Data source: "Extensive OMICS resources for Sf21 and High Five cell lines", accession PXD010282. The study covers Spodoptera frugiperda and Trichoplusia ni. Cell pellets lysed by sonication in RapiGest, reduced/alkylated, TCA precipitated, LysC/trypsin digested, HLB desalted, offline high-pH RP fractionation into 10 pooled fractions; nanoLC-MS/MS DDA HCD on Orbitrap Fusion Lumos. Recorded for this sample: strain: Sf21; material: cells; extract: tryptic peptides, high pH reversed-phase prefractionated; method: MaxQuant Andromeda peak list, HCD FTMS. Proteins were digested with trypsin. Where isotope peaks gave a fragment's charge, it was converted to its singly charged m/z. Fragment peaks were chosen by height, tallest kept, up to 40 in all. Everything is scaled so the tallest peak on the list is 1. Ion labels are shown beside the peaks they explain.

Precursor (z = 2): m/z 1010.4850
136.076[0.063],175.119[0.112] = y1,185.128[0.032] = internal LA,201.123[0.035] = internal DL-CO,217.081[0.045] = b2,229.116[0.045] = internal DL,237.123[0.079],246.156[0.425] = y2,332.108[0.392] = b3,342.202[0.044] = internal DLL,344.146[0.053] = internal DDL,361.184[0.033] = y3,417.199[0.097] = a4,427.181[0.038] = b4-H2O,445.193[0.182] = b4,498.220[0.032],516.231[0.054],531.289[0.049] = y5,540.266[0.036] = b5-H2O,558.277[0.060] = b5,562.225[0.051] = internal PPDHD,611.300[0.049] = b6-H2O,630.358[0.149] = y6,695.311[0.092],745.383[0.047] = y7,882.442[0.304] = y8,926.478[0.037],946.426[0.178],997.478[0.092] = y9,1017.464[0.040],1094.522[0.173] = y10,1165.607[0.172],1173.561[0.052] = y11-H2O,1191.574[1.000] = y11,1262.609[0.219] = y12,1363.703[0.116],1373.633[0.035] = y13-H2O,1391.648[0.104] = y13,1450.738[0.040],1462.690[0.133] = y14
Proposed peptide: TDDLLAEAPPDHDVAVDAR
Est. probability: 0.99
Lower-ranked matches: n/a
Mods: none
Mass error: +0.5 ppm
Bond coverage: 16 of 18
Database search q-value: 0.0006
Source protein: Ribosome biogenesis protein BOP1 homolog (LOC118267906, A0A9R0ETG4)
Position in protein: 561-579
Precursor neutral mass: 2018.955 Da
Residues the ladder does not order: T1-D2, A15-V16